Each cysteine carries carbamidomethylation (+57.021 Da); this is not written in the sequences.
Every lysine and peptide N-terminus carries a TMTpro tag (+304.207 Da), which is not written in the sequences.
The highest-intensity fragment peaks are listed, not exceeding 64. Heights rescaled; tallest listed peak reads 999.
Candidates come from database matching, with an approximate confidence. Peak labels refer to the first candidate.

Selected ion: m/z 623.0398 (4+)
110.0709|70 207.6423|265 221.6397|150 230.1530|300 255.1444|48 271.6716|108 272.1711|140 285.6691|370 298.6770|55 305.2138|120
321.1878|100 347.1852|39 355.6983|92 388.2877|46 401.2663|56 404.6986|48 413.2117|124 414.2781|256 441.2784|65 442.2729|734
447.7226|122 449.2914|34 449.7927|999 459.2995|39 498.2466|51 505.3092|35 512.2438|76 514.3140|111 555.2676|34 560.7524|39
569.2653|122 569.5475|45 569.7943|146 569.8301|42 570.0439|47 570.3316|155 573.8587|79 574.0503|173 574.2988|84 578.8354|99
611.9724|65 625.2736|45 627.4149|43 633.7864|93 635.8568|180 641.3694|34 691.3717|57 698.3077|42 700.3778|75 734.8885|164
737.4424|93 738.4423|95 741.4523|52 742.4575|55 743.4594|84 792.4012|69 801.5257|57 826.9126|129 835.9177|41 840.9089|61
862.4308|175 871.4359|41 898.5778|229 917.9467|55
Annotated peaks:
ion	m/z
y2 +PR	272.17
y4 +PK	801.53
y4 2+	401.27
y5 +P	898.58
y5 2+	449.79
y6 2+ +E	514.31
y7 2+ +E	578.84
y8 2+ +N	635.86
y9 2+ +E	700.38
b1 +H	442.27
b1 2+	221.64
b2 +Q	570.33
b2 2+	285.67
b3 +A	641.37
b3 2+	321.19
y2-NH3	255.14
y5-NH3 2+	441.28
y6-H2O 2+	505.31
y7-H2O 2+	569.83
y9-H2O 2+	691.37
y10-H3PO4 2+	734.89
y11-H3PO4 2+	792.40
b4-H3PO4 2+	355.70
b5-H3PO4 2+	413.21
a1	414.28
PPK internal	627.41
imm H	110.07
whole tag	305.21
Sequences that fit:
1. HQAS(ph)DS(ph)ENEEPPKPR - high
PTMs: phosphorylation on S4 and phosphorylation on S6
Chemical formula: C86[13C]14H161N25[15N]4O40P2
Monoisotopic mass: 2488.1282 Da
Mass error: +0.8 ppm
Cleavages seen: 10 of 14
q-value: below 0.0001
Organism: Homo sapiens

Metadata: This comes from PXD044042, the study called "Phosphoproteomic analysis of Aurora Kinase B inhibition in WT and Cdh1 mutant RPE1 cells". Sample species: Homo sapiens. Recorded for this sample: strain: RPE1; material: cells; tmt mix: wild type and Cdh1 mutant, barasertib and untreated. Digestion was done with trypsin. The peptide ions were fragmented by HCD; the mass spectrometer was Orbitrap Eclipse.